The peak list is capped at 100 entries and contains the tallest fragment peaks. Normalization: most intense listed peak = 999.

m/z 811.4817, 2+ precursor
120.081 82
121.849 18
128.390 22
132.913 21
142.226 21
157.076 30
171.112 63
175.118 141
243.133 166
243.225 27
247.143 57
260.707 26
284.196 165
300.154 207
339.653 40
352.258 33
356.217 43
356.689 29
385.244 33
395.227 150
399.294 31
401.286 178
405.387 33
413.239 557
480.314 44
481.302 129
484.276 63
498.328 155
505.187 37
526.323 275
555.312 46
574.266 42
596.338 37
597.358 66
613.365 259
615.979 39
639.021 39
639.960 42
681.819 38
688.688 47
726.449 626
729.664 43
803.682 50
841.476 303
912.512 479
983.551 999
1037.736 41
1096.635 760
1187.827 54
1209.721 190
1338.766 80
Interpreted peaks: 171.112 (b2) | 175.118 (y1) | 243.133 (IE internal) | 284.196 (b3) | 300.154 (GIE internal) | 356.217 (IEI internal) | 385.244 (a4) | 395.227 (b4-H2O) | 401.286 (y3) | 413.239 (b4) | 498.328 (a5) | 526.323 (b5) | 596.338 (y5-NH3) | 613.365 (y5) | 726.449 (y6) | 841.476 (y7) | 912.512 (y8) | 983.551 (y9) | 1096.635 (y10) | 1209.721 (y11) | 1338.766 (y12)
Match: LGIEIIAADIPDLLR
P(correct): 0.99
Modifications: none | Chemical formula: C74H128N18O22 | Error: +2.3 ppm | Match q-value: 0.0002 | Source protein: SIR2 family protein (THSYN_04200, A0A2K8UGP2) | Observed mass: 1620.949 Da

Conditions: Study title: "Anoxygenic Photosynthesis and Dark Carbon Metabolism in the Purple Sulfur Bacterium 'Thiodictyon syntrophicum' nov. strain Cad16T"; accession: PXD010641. The biological material was derived from Candidatus Thiodictyon syntrophicum str. Cad16. Conditions of this sample: strain: Cad16T; genome: GCA_002813775.1; material: cells from in situ dialysis bag culture; medium: autotrophic Pfennig's medium II; setting: Lake Cadagno chemocline, in situ. Enzyme used for proteolysis: trypsin. Setup: Q Exactive, HCD.